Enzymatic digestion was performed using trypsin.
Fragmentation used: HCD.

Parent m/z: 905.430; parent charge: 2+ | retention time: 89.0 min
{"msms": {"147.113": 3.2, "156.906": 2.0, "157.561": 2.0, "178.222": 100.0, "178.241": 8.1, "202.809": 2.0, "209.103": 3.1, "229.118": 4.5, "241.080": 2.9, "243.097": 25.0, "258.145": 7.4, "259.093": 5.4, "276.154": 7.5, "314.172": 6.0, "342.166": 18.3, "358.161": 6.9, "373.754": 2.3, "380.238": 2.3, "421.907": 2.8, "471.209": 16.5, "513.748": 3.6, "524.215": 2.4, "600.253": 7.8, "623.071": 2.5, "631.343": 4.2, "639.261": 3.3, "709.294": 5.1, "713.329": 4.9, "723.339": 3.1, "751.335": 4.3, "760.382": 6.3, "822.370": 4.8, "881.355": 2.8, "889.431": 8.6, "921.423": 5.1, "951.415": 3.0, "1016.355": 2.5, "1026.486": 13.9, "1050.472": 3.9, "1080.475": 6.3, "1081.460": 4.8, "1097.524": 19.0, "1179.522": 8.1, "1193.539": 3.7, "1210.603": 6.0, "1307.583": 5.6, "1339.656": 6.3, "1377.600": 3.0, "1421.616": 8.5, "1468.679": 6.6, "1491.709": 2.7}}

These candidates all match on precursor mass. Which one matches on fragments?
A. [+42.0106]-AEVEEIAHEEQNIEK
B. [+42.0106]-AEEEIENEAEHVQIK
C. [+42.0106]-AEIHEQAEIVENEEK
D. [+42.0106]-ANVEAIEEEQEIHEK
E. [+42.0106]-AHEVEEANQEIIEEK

Best fit: A
How many b and y ions does each candidate match? 21 for A, 2 for B, 3 for C, 2 for D and 2 for E.

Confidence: 0.99
Identified fragments:
243.097 b2
1097.524 y9
342.166 b3
471.209 b4
1026.486 y8
889.431 y7
1421.616 b12
1179.522 b10
600.253 b5
276.154 y2
258.145 y2-H2O
358.161 internal EVE
1468.679 y12
1339.656 y11
760.382 y6
1210.603 y10
314.172 a3
1307.583 b11
259.093 internal EE
921.423 b8
713.329 b6
229.118 internal EV
631.343 y5
1050.472 b9
513.748 y8++
147.113 y1
209.103 internal AH
241.080 internal EE-H2O